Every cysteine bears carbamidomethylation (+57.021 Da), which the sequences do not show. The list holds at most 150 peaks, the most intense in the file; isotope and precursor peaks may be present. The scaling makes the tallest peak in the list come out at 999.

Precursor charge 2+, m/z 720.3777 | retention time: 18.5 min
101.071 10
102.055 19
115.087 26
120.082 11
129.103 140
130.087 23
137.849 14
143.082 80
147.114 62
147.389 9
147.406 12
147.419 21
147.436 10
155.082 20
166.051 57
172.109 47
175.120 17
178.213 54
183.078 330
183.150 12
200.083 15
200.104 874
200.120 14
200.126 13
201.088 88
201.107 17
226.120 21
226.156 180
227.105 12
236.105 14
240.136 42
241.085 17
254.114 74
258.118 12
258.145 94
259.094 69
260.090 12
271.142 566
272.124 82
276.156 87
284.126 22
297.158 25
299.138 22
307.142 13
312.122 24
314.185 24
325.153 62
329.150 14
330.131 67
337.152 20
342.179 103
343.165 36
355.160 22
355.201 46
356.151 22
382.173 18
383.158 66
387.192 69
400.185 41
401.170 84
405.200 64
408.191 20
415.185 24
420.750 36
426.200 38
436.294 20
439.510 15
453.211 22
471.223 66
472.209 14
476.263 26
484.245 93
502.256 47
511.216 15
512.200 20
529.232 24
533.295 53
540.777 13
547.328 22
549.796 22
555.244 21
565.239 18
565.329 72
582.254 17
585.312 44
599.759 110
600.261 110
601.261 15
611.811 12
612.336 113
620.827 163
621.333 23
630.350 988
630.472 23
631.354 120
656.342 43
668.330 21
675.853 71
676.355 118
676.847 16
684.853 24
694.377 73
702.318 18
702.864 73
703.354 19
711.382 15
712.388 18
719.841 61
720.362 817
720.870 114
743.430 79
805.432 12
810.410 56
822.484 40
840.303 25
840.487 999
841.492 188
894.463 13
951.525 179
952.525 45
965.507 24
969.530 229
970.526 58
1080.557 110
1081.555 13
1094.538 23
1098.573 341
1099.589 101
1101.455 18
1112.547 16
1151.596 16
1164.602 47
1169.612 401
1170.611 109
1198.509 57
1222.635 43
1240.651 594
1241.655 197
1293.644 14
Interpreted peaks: 147.11 = y1 +K, 276.16 = y2 +E, 405.20 = y3 +E, 533.30 = y4 +K, 630.35 = y5 +P, 743.43 = y6 +L, 840.49 = y7 +P, 420.75 = y7^2, 969.53 = y8 +E, 1098.57 = y9 +E, 549.80 = y9^2, 1169.61 = y10 +A, 585.31 = y10^2, 1240.65 = y11 +A, 620.83 = y11^2, 684.85 = y12^2 +Q, 200.10 = b2 +AQ, 271.14 = b3 +A, 342.18 = b4 +A, 471.22 = b5 +E, 600.26 = b6 +E, 810.41 = b8 +PL, 1164.60 = b11 +PKE, 1293.64 = b12 +E, 129.10 = y1-H2O, 130.09 = y1-NH3, 258.15 = y2-H2O, 387.19 = y3-H2O, 612.34 = y5-H2O, 822.48 = y7-H2O, 951.53 = y8-H2O, 476.26 = y8-H2O^2, 1080.56 = y9-H2O, 1151.60 = y10-H2O, 1222.64 = y11-H2O, 675.85 = y12-H2O^2, 183.08 = b2-NH3, 254.11 = b3-NH3, 325.15 = b4-NH3, 453.21 = b5-H2O, 582.25 = b6-H2O, 172.11 = a2, 314.19 = a4, 115.09 = internal AA-CO, 143.08 = internal AA, 201.09 = internal AE, 226.16 = internal PK, 227.11 = internal EP, 241.09 = internal EE-H2O, 259.09 = internal EE, 272.12 = internal AAE, 312.12 = internal AEE-H2O, 330.13 = internal AEE, 355.20 = internal PKE, 356.15 = internal EEP, 400.19 = internal QAAE, 401.17 = internal AAEE, 436.29 = internal PLPK, 484.25 = internal PKEE, 565.33 = internal PLPKE, 694.38 = internal PLPKEE, 101.07 = Q immonium, 102.06 = E immonium, 601.26 = b6 13C, 621.33 = y11^2 13C, 631.35 = y5 13C, 841.49 = y7 13C, 952.53 = y8-H2O 13C, 970.53 = y8 13C, 1081.56 = y9-H2O 13C, 1099.59 = y9 13C, 1170.61 = y10 13C, 1241.66 = y11 13C
Proposed sequence: AQAAEEPLPKEEK
Probability: 99%
PTMs: none; Formula: C62H102N16O23; Error: +7.3 ppm; Explained intensity: 78%; Precursor neutral mass: 1438.741 Da; Residues the ladder does not order: none

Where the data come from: Conditions of this sample: run type: standard; material: synthetic tryptic peptide pool. Measured on Orbitrap Fusion ETD (HCD). The sample consists of synthetic peptides.